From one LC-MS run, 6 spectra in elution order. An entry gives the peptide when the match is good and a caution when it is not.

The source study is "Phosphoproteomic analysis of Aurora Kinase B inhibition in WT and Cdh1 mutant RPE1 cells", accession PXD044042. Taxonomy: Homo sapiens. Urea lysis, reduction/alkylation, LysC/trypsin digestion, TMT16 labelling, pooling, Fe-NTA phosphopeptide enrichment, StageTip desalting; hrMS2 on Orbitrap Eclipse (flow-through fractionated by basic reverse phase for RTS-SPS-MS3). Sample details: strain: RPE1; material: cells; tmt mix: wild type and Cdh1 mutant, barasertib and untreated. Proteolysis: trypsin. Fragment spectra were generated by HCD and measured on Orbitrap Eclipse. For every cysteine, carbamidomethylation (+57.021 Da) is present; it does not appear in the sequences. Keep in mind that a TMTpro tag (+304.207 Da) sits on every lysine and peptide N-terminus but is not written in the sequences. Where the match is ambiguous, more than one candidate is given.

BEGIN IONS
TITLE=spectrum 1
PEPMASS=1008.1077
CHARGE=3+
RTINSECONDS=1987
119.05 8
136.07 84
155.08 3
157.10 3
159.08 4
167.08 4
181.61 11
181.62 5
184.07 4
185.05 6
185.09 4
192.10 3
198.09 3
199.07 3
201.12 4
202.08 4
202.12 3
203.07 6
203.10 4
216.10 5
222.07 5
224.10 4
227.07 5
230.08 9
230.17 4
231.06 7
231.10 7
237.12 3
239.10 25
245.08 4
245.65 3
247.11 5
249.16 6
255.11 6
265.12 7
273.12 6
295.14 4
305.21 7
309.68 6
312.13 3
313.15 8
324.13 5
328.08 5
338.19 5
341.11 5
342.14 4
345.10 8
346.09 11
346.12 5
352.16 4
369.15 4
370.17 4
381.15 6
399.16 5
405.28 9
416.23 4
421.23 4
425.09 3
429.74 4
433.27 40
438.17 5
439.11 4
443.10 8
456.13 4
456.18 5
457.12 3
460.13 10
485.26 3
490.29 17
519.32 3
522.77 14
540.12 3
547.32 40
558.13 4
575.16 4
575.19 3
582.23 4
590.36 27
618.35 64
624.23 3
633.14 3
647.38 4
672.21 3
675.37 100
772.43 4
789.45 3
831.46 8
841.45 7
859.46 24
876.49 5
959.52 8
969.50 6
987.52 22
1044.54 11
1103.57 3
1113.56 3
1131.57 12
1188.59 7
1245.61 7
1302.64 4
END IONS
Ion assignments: 136.07 [immonium Y] | 155.08 [int(GP)] | 157.10 [int(PS-CO)] | 159.08 [int(GT)] | 167.08 [int(PS-H2O)] | 184.07 [int(GSG-H2O)] | 185.09 [int(PS)] | 198.09 [int(SQ-H2O)] | 202.08 [int(GSG)] | 203.07 [int(DD-CO)] | 203.10 [int(TE-CO)] | 216.10 [int(SQ)] | 227.07 [int(ED-H2O)] | 230.08 [int(DN)] | 231.06 [int(DD)] | 231.10 [int(TE)] | 237.12 [int(YT-CO)] | 239.10 [y2] | 245.08 [int(ED)] | 247.11 [int(YT-H2O)] | 255.11 [int(SQG-H2O)] | 265.12 [int(YT)] | 273.12 [int(SQG)] | 295.14 [int(PSQ-H2O)] | 305.21 [whole tag] | 313.15 [int(PSQ)] | 345.10 [int(DND)] | 346.09 [int(DDD)] | 346.12 [int(TED)] | 370.17 [int(GPSQ)] | 405.28 [a1] | 433.27 [b1] | 460.13 [int(DNDD)] | 490.29 [b2] | 519.32 [a3] | 547.32 [b3] | 590.36 [a4] | 618.35 [b4] | 647.38 [a5] | 675.37 [b5] | 772.43 [b6] | 831.46 [a7] | 841.45 [b7-H2O] | 859.46 [b7] | 959.52 [a8] | 969.50 [b8-H2O] | 987.52 [b8] | 1044.54 [b9] | 1103.57 [a10] | 1113.56 [b10-H2O] | 1131.57 [b10] | 1188.59 [b11] | 1245.61 [b12] | 1302.64 [b13]
Top candidate: QGGAGPSQGSGGGTGGSVYTEDNDDDLYG [almost certain, 99%]
Formula: C117[13C]7H185N33[15N]2O53 | Precursor neutral mass: 3021.301 Da

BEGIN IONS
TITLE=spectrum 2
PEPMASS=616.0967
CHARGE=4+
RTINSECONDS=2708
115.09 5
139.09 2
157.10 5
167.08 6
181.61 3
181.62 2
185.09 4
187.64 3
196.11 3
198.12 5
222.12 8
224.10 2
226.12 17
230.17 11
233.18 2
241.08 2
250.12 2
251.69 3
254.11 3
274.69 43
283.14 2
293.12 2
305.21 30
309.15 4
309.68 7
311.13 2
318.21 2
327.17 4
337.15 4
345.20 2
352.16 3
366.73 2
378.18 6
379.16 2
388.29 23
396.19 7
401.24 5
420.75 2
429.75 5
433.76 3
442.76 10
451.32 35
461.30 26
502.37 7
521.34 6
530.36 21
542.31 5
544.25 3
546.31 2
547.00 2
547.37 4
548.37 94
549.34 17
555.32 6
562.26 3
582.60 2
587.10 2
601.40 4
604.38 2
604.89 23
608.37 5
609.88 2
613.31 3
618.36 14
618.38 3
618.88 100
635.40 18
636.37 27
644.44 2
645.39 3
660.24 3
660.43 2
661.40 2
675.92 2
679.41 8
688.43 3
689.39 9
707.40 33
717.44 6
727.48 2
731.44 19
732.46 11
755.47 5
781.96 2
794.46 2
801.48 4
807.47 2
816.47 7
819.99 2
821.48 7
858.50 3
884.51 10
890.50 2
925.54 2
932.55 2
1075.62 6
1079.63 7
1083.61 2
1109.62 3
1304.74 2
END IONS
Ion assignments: 157.10 [int(PS-CO)] | 167.08 [int(PS-H2O)] | 185.09 [int(PS)] | 198.12 [int(PQ-CO)] | 226.12 [int(PQ)] | 274.69 [y2^2] | 305.21 [whole tag] | 309.15 [int(PQT-H2O)] | 318.21 [y3^2] | 327.17 [int(PQT)] | 366.73 [y4^2] | 401.24 [y5-H3PO4^2] | 451.32 [y1] | 521.34 [a2] | 530.36 [y2-H2O] | 548.37 [y2] | 549.34 [b2] | 601.40 [int(APK)] | 608.37 [a3] | 609.88 [b6-H2O^2] | 613.31 [y8^2] | 618.36 [b3-H2O] | 618.38 [y3-NH3] | 618.88 [b6^2] | 635.40 [y3] | 636.37 [b3] | 679.41 [a4] | 688.43 [int(SAPK)] | 689.39 [b4-H2O] | 707.40 [b4] | 731.44 [b8^2] | 732.46 [y4] | 755.47 [int(PKPQ)] | 781.96 [b9^2] | 801.48 [y5-H3PO4] | 816.47 [b10-H3PO4^2]
Top candidate: PFSAPKPQTS[Phospho]PSPK [almost certain, 99%]
Formula: C91[13C]21H181N20[15N]6O32P | Precursor neutral mass: 2460.358 Da

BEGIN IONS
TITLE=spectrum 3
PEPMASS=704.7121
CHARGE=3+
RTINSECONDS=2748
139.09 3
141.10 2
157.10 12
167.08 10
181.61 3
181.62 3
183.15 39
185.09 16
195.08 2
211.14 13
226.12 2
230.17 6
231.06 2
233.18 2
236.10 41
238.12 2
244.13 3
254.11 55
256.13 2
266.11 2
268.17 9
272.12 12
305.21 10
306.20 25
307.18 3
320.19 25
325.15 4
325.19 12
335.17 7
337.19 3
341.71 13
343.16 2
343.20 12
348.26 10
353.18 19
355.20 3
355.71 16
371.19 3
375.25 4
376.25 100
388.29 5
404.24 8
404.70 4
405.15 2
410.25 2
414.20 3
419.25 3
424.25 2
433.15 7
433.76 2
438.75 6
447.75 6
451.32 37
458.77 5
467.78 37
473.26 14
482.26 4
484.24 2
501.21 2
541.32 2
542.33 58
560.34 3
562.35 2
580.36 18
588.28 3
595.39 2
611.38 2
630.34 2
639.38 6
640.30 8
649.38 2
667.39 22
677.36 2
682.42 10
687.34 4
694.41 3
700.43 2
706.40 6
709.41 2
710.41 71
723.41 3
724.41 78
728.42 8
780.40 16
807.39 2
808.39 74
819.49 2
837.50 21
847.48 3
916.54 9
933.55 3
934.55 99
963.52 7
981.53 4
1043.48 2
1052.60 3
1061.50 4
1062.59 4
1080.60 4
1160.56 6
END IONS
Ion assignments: 157.10 [int(PS-CO)] | 167.08 [int(PS-H2O)] | 183.15 [int(PL-CO)] | 185.09 [int(PS)] | 211.14 [int(PL)] | 238.12 [int(APS-H2O)] | 254.11 [int(PSS-H2O)] | 256.13 [int(APS)] | 268.17 [int(PLG)] | 272.12 [int(PSS)] | 305.21 [whole tag] | 343.16 [int(APSS)] | 348.26 [a1] | 353.18 [int(PAPS)] | 355.20 [int(PLGS)] | 371.19 [int(PSSV)] | 376.25 [b1] | 410.25 [y5-H2O^2] | 419.25 [y5^2] | 433.15 [int(PS[Phospho]PA)] | 451.32 [y1] | 458.77 [y6-H2O^2] | 467.78 [y6^2] | 484.24 [int(PLGSE)] | 542.33 [b3-H3PO4] | 562.35 [y2-H2O] | 580.36 [y2] | 639.38 [b4-H3PO4] | 640.30 [b3] | 649.38 [y3-H2O] | 667.39 [y3] | 706.40 [y4-H2O] | 710.41 [b5-H3PO4] | 724.41 [y4] | 780.40 [a5] | 808.39 [b5] | 819.49 [y5-H2O] | 837.50 [y5] | 916.54 [y6-H2O] | 934.55 [y6] | 981.53 [b8-H3PO4] | 1061.50 [b8-H2O] | 1080.60 [b9-H3PO4] | 1160.56 [b9-H2O]
Top candidate: APS[Phospho]PAPSSVPLGSEK [almost certain, 99%]
Formula: C78[13C]14H153N18[15N]4O31P | Precursor neutral mass: 2111.114 Da

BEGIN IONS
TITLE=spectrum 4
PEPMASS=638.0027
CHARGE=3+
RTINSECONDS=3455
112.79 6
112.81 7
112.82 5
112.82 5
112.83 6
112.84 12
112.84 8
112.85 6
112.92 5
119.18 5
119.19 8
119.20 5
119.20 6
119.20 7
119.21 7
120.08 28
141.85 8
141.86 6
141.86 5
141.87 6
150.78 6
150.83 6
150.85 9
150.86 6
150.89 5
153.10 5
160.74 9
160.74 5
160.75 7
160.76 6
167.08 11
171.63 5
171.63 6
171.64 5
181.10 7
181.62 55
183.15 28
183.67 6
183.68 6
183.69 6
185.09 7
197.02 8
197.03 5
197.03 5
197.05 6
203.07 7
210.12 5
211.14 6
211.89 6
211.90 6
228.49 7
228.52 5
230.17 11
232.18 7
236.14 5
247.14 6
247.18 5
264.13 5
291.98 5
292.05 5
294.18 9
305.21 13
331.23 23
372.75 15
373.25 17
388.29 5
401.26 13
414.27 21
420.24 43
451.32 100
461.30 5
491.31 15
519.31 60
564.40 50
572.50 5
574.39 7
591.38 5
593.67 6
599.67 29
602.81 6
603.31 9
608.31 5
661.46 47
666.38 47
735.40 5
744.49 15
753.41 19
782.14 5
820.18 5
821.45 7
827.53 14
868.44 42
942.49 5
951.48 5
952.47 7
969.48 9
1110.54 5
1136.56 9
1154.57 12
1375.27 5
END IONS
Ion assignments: 120.08 [immonium F] | 183.15 [int(PI-CO)] | 203.07 [int(SD)] | 211.14 [int(PI)] | 305.21 [whole tag] | 331.23 [y3^2] | 372.75 [y4-H3PO4^2] | 420.24 [b1] | 451.32 [y1] | 491.31 [a2] | 519.31 [b2] | 564.40 [y2] | 661.46 [y3] | 666.38 [b3] | 735.40 [b4-H2O] | 744.49 [y4-H3PO4] | 753.41 [b4] | 868.44 [b5] | 951.48 [b6-H2O] | 969.48 [b6]
Top candidate: DVFSDTTT[Phospho]PIK [almost certain, 98%]
Formula: C70[13C]14H137N14[15N]4O29P | Precursor neutral mass: 1910.986 Da

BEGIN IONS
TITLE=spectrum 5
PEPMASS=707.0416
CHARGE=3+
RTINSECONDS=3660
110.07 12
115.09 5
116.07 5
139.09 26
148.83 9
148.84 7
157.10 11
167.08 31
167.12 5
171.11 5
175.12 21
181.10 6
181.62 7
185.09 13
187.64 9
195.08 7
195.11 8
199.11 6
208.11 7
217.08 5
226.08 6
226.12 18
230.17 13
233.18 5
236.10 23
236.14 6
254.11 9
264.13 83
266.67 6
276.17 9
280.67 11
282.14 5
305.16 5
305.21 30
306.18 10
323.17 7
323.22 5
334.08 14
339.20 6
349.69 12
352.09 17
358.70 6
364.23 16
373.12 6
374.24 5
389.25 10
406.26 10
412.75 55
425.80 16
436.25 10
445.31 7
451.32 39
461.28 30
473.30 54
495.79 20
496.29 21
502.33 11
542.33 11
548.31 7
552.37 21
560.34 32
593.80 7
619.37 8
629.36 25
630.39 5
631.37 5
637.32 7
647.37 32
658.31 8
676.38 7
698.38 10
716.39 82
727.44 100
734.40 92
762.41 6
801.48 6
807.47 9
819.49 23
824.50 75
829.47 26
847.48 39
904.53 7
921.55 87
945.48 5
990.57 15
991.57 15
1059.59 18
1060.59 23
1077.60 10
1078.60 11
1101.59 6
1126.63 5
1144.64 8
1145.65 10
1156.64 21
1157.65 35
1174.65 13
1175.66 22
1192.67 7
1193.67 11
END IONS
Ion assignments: 157.10 [int(PS-CO)] | 167.08 [int(PS-H2O)] | 167.12 [int(PP-CO)] | 175.12 [y1] | 185.09 [int(PS)] | 195.11 [int(PP)] | 226.12 [int(PQ)] | 276.17 [y2] | 305.21 [whole tag] | 323.17 [int(PPQ)] | 334.08 [int(PSS[Phospho]-H2O)] | 339.20 [int(PQL)] | 352.09 [int(PSS[Phospho])] | 364.23 [y6^2] | 389.25 [y3] | 412.75 [y7^2] | 436.25 [int(PPQL)] | 445.31 [a2] | 461.28 [y8^2] | 473.30 [b2] | 495.79 [y9-H3PO4^2] | 496.29 [y9-H3PO4^2+i] | 502.33 [y4] | 542.33 [b3-H2O] | 560.34 [b3] | 619.37 [a4] | 629.36 [b4-H2O] | 630.39 [y5] | 647.37 [b4] | 716.39 [b5-H2O] | 727.44 [y6] | 734.40 [b5] | 807.47 [y7-NH3] | 819.49 [a6] | 824.50 [y7] | 829.47 [b6-H2O] | 847.48 [b6] | 904.53 [y8-NH3] | 921.55 [y8] | 990.57 [y9-H3PO4] | 991.57 [y9-H3PO4+i] | 1077.60 [y10-H3PO4] | 1078.60 [y10-H3PO4+i] | 1174.65 [y11-H3PO4]
Top candidate: PASSSLPSS[Phospho]PPPQLLTR [highly likely, 95%]
Formula: C84[13C]7H153N22[15N]2O31P | Precursor neutral mass: 2118.103 Da

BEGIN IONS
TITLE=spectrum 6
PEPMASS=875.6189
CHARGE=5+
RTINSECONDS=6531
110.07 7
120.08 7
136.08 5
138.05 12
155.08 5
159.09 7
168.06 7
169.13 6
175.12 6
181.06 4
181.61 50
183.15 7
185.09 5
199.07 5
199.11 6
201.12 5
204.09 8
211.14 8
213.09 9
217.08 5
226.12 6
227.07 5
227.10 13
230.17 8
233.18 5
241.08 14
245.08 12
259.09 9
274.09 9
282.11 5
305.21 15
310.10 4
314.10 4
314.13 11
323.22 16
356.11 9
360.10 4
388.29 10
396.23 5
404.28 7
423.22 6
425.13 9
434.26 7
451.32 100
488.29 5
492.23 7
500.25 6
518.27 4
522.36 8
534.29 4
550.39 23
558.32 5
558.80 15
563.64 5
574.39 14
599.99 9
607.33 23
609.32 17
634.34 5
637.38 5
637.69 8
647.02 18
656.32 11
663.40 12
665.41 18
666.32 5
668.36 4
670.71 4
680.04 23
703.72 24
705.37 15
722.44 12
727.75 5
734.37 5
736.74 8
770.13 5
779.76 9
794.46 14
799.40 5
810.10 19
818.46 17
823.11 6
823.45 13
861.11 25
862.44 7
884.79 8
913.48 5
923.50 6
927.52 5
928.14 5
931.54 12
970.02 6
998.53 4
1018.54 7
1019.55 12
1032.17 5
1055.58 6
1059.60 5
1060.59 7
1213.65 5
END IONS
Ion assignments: 120.08 [immonium F] | 136.08 [immonium Y] | 159.09 [immonium W] | 305.21 [whole tag] | 396.23 [y5-H3PO4^2] | 434.26 [b1] | 451.32 [y1] | 558.80 [y8-H3PO4^2] | 607.33 [y9-H3PO4^2] | 634.34 [b3] | 656.32 [y9^2] | 705.37 [b4] | 722.44 [y4] | 818.46 [b5] | 931.54 [b6] | 1019.55 [y7-H3PO4] | 1059.60 [b7] | 1060.59 [b7+i] | 1213.65 [y9-H3PO4]
Top candidate: EAEALLQSMGLTPES[Phospho]PIVFSEYWVPPPMS[Phospho]PSSK as its M+1 isotope [less likely, 35%]; EAEALLQSMGLT[Phospho]PESPIVFSEYWVPPPMS[Phospho]PSSK as its M+1 isotope [less likely, 15%]; EAEALLQS[Phospho]MGLTPESPIVFSEYWVPPPMS[Phospho]PSSK as its M+1 isotope [less likely, 10%]; EAEALLQSMGLTPESPIVFSEY[Phospho]WVPPPMS[Phospho]PSSK as its M+1 isotope [less likely, 10%]
The site of the modification is ambiguous.
Precursor neutral mass: 4373.058 Da (M+1 peak)